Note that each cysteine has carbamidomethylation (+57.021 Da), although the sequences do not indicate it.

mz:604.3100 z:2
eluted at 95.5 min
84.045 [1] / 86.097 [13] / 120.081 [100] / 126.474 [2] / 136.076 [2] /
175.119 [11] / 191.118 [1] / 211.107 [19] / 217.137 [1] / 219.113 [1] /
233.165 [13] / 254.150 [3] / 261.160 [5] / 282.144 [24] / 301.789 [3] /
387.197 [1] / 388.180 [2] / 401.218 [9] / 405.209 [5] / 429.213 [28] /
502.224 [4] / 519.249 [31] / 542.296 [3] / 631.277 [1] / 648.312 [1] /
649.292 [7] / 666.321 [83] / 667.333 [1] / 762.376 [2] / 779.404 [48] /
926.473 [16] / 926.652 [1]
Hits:
#1 LN[-17.0265]AFLFNTER | medium, 75%
#2 anything else | very low, 25%
Interpreted peaks: 84.045 = immonium E-18 | 86.097 = immonium L/I | 120.081 = immonium F | 175.119 = y1 | 191.118 = AF-28 internal | 211.107 = b2 | 219.113 = AF internal | 233.165 = FL-28 internal | 254.150 = a3 | 261.160 = FL internal | 282.144 = b3 | 387.197 = y3-18 | 388.180 = y3-17 | 401.218 = a4 | 405.209 = y3 | 429.213 = b4 | 502.224 = y4-17 | 519.249 = y4 | 542.296 = b5 | 648.312 = y5-18 | 649.292 = y5-17 | 666.321 = y5 | 762.376 = y6-17 | 779.404 = y6 | 926.473 = y7

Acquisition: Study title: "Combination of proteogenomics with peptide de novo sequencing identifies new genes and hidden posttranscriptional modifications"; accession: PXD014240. The sample under study is from Sordaria macrospora. Protease: trypsin.